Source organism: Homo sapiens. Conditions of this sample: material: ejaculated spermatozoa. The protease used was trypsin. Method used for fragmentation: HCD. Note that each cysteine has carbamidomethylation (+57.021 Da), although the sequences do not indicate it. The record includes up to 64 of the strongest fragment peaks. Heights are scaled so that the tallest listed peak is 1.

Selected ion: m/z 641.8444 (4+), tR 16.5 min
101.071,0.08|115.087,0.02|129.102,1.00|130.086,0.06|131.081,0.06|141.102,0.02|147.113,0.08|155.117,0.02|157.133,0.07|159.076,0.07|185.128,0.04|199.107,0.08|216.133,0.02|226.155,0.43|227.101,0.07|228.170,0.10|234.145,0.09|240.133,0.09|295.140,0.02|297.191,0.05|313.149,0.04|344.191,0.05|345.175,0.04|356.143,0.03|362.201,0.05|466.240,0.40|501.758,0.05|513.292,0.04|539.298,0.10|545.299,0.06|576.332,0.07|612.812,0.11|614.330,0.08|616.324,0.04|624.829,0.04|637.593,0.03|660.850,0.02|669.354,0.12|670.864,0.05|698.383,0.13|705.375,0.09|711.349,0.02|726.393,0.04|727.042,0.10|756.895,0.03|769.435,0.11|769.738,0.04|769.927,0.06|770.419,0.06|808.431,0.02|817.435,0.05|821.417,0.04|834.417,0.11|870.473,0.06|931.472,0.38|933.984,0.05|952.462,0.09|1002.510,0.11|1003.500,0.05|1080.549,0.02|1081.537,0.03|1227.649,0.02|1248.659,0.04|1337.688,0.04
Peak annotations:
147.113 → y1 +K
234.145 → y2 +S
362.201 → y3 +Q
576.332 → y5 +TI
705.375 → y6 +E
834.417 → y7 +E
931.472 → y8 +P
466.240 → y8^2+
1002.510 → y9 +A
501.758 → y9^2+
1227.649 → y11 +PK
614.330 → y11^2+
670.864 → y12^2+ +I
756.895 → y14^2+ +GD
821.417 → y15^2+ +E
933.984 → y17^2+ +PK
727.042 → y20^3+ +PSQ
769.738 → y21^3+ +K
159.076 → b2 +AS
698.383 → b7
612.812 → b12^2+
1337.688 → b13 +I
669.354 → b13^2+
817.435 → b16^2+ +PKA
545.299 → b16^3+
129.102 → y1-H2O
130.086 → y1-NH3
216.133 → y2-H2O
344.191 → y3-H2O
345.175 → y3-NH3
1081.537 → y20-NH3^2+
240.133 → b3-H2O
660.850 → b13-NH3^2+
808.431 → b16-H2O^2+
131.081 → a2
637.593 → parent-NH3^4+
199.107 → internal PE-CO
226.155 → internal KP
227.101 → internal PE
228.170 → internal VK
295.140 → internal PSQ-H2O
297.191 → internal PKA
313.149 → internal PSQ
356.143 → internal PEE
101.071 → imm. Q
Ranked matches:
#1 ASVKPSQPKEGDIPKAPEETIQSK [firm, 99%]
Formula: C111H186N30O39
Calculated monoisotopic mass: 2563.3493 Da
Precursor error: -0.3 ppm
Neutral mass: 2563.348 Da
Residues whose order the peaks leave open: A1-S2, P5-Q7, P8-K9, G11-D12, P14-K15, T20-I21